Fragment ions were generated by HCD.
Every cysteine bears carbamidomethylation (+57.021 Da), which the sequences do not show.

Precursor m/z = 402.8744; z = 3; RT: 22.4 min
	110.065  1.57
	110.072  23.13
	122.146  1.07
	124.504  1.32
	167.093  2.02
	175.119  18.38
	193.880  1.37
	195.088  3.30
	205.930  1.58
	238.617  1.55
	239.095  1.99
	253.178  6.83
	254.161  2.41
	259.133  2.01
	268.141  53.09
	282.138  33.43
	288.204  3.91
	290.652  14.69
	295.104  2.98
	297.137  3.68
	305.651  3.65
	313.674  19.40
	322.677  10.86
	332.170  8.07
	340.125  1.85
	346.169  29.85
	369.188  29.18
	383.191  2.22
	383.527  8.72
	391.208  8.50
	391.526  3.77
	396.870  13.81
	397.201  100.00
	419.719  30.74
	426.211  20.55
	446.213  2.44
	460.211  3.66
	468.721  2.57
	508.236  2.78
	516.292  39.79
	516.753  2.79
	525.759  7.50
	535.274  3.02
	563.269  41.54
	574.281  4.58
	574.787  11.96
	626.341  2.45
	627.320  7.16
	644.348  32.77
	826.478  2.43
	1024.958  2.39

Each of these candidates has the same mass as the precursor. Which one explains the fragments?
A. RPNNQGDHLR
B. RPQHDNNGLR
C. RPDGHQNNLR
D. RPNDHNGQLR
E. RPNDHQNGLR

Option: C; peptide: RPDGHQNNLR.

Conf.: firm, 99%
What each peak is: {"imm. H": 110.072, "internal GH-CO": 167.093, "y1": 175.119, "internal GH": 195.088, "b2": 254.161, "b5 2+": 282.138, "y2": 288.204, "y5 2+": 322.677, "b6 2+": 346.169, "b3": 369.188, "y6 2+": 391.208, "precursor-H2O 3+": 396.870, "precursor-NH3 3+": 397.201, "y7 2+": 419.719, "b4": 426.211, "b8 2+": 460.211, "y8-NH3 2+": 468.721, "b9-NH3 2+": 508.236, "y4": 516.292, "b9 2+": 516.753, "y9 2+": 525.759, "a5": 535.274, "b5": 563.269, "y5-NH3": 627.320, "y5": 644.348}